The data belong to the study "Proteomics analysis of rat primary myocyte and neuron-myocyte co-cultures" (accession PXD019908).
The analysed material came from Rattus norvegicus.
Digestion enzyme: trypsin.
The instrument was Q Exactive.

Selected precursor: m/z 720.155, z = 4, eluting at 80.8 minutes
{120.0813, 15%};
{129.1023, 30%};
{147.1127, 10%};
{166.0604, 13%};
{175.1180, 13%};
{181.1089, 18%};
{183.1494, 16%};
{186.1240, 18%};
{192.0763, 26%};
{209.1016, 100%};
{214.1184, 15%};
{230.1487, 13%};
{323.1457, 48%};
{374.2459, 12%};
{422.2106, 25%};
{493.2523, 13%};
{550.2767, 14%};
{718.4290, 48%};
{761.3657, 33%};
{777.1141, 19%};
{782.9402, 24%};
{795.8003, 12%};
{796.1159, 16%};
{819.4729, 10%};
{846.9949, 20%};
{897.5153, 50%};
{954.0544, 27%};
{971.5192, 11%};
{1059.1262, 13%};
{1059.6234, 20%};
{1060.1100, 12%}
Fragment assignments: 175.1180 [y1+]; 718.4290 [y12++]; 782.9402 [y13++]; 846.9949 [y14++]; 897.5153 [y15++]; 954.0544 [y16++]; 1059.1262 [y18++]; 795.8003 [y22+++]; 819.4729 [y23+++]; 209.1016 [b2+]; 323.1457 [b3+]; 422.2106 [b4+]; 493.2523 [b5+]; 550.2767 [b6+]; 761.3657 [b9+]; 971.5192 [b11+]; 181.1089 [a2+]; 186.1240 [internal NV-CO]; 214.1184 [internal NV]; 230.1487 [internal TK]; 1059.6234 [y18++ 13C]
Best candidate: AHNVAGPGGPIITKEPVTVQEILQRPR, 90%
Modified residues: none; Bond coverage: 12 of 26